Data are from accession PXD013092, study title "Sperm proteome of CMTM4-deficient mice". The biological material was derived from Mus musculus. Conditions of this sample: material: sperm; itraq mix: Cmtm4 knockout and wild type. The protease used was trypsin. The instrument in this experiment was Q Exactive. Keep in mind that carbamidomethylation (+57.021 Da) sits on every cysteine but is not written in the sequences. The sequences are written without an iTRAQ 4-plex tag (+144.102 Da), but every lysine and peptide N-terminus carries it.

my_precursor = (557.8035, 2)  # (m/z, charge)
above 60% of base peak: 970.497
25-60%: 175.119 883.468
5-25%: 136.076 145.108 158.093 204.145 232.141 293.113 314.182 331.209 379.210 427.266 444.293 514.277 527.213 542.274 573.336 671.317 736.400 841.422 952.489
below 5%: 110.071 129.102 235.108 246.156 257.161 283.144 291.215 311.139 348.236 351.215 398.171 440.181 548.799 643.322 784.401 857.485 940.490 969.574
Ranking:
#1 SFYELGVR (prob. 99%)
Elemental formula: C49[13C]3H79N12[15N]O14
Mass error: -1.4 ppm
Share of listed intensity explained: 66%
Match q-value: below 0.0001
Organism: Mus musculus
What each peak is: imm Y = 136.076; intact tag = 145.108; y1-NH3 = 158.093; y1 = 175.119; a1 = 204.145; b1 = 232.141; y2-NH3 = 257.161; int(FY-CO) = 283.144; int(YE) = 293.113; int(FY) = 311.139; y3-NH3 = 314.182; y3 = 331.209; a2 = 351.215; b2 = 379.210; y4-NH3 = 427.266; int(FYE) = 440.181; y4 = 444.293; a3 = 514.277; b3 = 542.274; parent-H2O++ = 548.799; y5 = 573.336; a4 = 643.322; b4 = 671.317; y6 = 736.400; b5 = 784.401; b6 = 841.422; y7 = 883.468; b7 = 940.490